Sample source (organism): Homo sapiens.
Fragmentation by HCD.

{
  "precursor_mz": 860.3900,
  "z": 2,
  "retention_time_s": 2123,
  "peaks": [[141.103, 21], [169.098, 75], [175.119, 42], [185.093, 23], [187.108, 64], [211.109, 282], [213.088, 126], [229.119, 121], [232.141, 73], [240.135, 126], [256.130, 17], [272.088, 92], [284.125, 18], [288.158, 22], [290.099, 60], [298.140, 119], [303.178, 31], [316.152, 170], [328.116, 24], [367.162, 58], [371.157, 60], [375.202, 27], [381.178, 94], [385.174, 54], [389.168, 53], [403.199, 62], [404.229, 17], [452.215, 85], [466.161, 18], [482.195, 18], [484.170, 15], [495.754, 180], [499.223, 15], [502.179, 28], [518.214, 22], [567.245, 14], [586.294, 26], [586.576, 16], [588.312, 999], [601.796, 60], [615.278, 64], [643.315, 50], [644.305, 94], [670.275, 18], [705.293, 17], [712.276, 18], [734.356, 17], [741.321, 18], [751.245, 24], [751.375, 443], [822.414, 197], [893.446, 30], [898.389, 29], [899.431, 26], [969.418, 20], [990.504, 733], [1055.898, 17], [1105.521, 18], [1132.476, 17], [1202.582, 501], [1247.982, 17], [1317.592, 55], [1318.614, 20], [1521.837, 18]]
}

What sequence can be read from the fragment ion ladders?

The precursor at m/z 860.3900, charge 2+, has a neutral mass of 1718.765 Da.

Stepping through the y ions from the C-terminus, beginning from water plus a proton (19.018):
y1 175.119: +156.101 = R
y2 232.141: +57.022 = G
y3 303.178: +71.037 = A
y4 404.229: +101.051 = T
y6 588.312: +184.083 = possibly P + S
y7 751.375: +163.063 = Y
y8 822.414: +71.039 = A
y9 893.446: +71.032 = A
y10 990.504: +97.058 = P
y11 1105.521: +115.017 = D
y12 1202.582: +97.061 = P
How far from the last y ion to MH+? 517.19 = residues left unassigned

Series: b; read from: N-terminus; start: a proton (1.007):
b2 229.119: +228.112 = possibly D + L/I, or E + V, or M + P
b3 316.152: +87.033 = S
b5 518.214: +202.062 = possibly A + M, or D + S
b 898.389: +380.175 = residues left unassigned
b 969.418: +71.029 = A
b 1132.476: +163.058 = Y

The steps fix <228.112>S<202.062>PDPAAY<184.083>TAGR, where a mass stands for residues that they leave open.

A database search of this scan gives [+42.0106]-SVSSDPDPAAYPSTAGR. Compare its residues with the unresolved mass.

228.112 Da is [+42.0106]-SV, whose residues add up to 228.111.
202.062 Da is SD, whose residues add up to 202.059.
184.083 Da is PS, whose residues add up to 184.085.
Total: 1718.775 Da calculated, 1718.765 Da from the precursor.

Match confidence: 90%
Annotation: y6 = 588.312; y10 = 990.504; y12 = 1202.582; y7 = 751.375; b2-H2O = 211.109; y8 = 822.414; y10++ = 495.754; b3 = 316.152; internal-PAA = 240.135; internal-DP = 213.088; b2 = 229.119; b3-H2O = 298.140; internal-PDPA = 381.178; internal-SSD-H2O = 272.088; internal-PDPAA = 452.215; internal-PA = 169.098; y2 = 232.141; internal-VS = 187.108; internal-PDPAAY = 615.278; y8-NH3++ = 403.199; y12++ = 601.796; internal-SSD = 290.099; b4-H2O = 385.174; internal-VSSD = 389.168; y1 = 175.119; y3 = 303.178; y9 = 893.446; b9 = 898.389; internal-DPD = 328.116; internal-PS = 185.093; a3 = 288.158; b5 = 518.214; internal-PA-CO = 141.103; b10 = 969.418; b7-H2O = 712.276; internal-DPA = 284.125; y11 = 1105.521; y7-NH3 = 734.356; y4 = 404.229; b11 = 1132.476